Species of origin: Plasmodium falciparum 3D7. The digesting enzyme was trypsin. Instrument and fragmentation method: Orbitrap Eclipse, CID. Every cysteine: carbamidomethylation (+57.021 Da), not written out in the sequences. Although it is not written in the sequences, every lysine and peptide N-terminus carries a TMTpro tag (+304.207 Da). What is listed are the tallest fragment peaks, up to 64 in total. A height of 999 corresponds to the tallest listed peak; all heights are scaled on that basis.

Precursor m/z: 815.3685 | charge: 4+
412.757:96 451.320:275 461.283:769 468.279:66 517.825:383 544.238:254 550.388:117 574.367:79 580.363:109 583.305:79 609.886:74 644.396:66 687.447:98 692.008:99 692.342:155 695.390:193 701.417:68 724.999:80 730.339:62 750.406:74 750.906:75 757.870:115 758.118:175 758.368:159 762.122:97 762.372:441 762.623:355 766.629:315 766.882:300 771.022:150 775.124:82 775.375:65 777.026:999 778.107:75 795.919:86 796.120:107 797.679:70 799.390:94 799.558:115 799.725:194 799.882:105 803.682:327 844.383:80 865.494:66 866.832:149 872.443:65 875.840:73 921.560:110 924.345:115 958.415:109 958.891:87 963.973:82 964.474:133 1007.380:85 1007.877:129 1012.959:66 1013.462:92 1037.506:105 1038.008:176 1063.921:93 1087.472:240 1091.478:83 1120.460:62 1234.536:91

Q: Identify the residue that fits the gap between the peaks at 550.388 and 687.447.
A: The residue matching the gap of 137.059 is histidine (H), residue mass 137.059.

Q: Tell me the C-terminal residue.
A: It is lysine (K).

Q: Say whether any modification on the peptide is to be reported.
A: Yes. Mods: oxidation on M3, phosphorylation on S8 and phosphorylation on S13.

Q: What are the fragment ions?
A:
451.320  y1 +K
550.388  y2 +V
687.447  y3 +H
412.757  y4++ +H
921.560  y5 +P
461.283  y5++
517.825  y6++ +I
574.367  y7++ +L
609.886  y8++ +A
750.406  y10++ +NS(ph)
872.443  y12++ +DE
1012.959  y14++ +S(ph)N
468.279  b1 +Y
583.305  b2 +D
730.339  b3 +M(ox)
844.383  b4 +N
1087.472  b6 +NE
1234.536  b7 +F
644.396  y9-H3PO4++
701.417  y10-H3PO4++
963.973  y14-H3PO4++
1037.506  y15-H3PO4++
750.906  y10++ 13C
964.474  y14-H3PO4++ 13C
1013.462  y14++ 13C
1038.008  y15-H3PO4++ 13C

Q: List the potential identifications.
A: YDM(ox)NNEFS(ph)NDENS(ph)ALIPHHVK
Confidence: 99%